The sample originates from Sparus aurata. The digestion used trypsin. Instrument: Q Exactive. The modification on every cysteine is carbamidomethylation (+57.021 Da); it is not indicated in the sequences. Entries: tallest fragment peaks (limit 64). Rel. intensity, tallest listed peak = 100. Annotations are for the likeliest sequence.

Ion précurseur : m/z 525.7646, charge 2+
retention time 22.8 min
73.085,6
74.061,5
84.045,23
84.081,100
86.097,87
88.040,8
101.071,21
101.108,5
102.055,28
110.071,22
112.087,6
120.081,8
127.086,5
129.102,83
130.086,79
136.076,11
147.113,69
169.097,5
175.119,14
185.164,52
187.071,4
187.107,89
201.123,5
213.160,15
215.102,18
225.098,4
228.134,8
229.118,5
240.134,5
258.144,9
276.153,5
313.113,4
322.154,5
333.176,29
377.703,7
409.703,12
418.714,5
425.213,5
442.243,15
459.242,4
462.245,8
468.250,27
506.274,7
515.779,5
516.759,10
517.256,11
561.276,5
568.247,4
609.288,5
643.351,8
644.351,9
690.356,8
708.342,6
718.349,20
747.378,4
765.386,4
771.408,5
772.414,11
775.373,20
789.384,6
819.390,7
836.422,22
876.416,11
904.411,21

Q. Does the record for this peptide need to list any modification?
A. No modification to report.

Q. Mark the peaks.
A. {"147.11": "y1 +K", "276.15": "y2 +E", "333.18": "y3 +G", "609.29": "y5 +FE", "765.39": "y6 +R", "836.42": "y7 +A", "418.71": "y7^2+", "468.25": "y8^2+ +V", "215.10": "b2 +DV", "442.24": "b4 +AR", "718.35": "b6 +FE", "775.37": "b7 +G", "904.41": "b8 +E", "129.10": "y1-H2O", "130.09": "y1-NH3", "747.38": "y6-H2O", "819.39": "y7-NH3", "459.24": "y8-H2O^2+", "425.21": "b4-NH3", "88.04": "a1", "187.11": "a2", "258.14": "a3", "690.36": "a6", "876.42": "a8", "516.76": "p-H2O^2+", "517.26": "p-NH3^2+", "187.07": "EG internal", "84.05": "immonium E-H2O", "84.08": "immonium K-NH3", "101.11": "immonium K", "102.06": "immonium E", "112.09": "immonium R-NH3", "120.08": "immonium F"}

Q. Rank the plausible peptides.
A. DVARFEGEK, 99%